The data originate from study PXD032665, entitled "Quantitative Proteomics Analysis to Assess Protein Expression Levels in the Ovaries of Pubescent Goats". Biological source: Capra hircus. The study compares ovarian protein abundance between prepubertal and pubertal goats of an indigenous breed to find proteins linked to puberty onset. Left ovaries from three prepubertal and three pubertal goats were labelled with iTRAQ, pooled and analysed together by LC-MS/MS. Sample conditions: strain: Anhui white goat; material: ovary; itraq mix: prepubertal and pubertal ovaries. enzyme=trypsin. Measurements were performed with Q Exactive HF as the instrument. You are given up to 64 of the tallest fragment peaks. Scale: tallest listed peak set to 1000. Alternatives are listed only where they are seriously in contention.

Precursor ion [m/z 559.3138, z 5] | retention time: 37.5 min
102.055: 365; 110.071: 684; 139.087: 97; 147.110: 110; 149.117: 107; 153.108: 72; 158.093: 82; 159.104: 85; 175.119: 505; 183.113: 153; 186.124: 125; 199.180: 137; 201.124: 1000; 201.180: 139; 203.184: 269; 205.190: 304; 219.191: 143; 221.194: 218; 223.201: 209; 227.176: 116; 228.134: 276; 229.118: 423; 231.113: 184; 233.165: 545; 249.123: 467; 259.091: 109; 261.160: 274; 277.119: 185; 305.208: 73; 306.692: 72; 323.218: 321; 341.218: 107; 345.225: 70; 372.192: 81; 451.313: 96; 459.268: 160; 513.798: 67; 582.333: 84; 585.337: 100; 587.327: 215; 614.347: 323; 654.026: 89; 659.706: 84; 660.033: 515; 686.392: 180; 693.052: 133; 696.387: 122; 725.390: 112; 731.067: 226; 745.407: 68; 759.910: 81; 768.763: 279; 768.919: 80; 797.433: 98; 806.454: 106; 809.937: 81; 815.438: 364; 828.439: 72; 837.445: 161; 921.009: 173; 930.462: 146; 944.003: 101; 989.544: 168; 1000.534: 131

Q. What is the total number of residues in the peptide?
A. 19 residues long.

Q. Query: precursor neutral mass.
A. In daltons, 2791.533, from (m/z − 1.00728) × 5.

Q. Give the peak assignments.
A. 175.119 -> y1, 345.225 -> y3, 459.268 -> y4, 587.327 -> y5, 686.392 -> y6, 815.438 -> y7, 930.462 -> y8, 725.390 -> y10(2+), 768.919 -> y11(2+), 837.445 -> y12(2+), 944.003 -> y14(2+), 1000.534 -> y15(2+), 158.093 -> y1-17, 797.433 -> y7-18, 759.910 -> y11-18(2+), 828.439 -> y12-18(2+), 341.218 -> int(LLN), 102.055 -> immonium E, 110.071 -> immonium H

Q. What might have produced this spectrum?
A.
1. (+304.21)-VEFLLNVHSSK(+304.21)DEVQNAVR, probability 99%

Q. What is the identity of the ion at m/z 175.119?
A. The m/z 175.119 peak is y1, meaning the last residue (R), charge 1+.

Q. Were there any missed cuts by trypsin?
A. Cleavage did not occur after K11; the total is 1.

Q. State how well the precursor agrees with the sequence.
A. m/z (calc) = 559.3161; error = -4.1 ppm.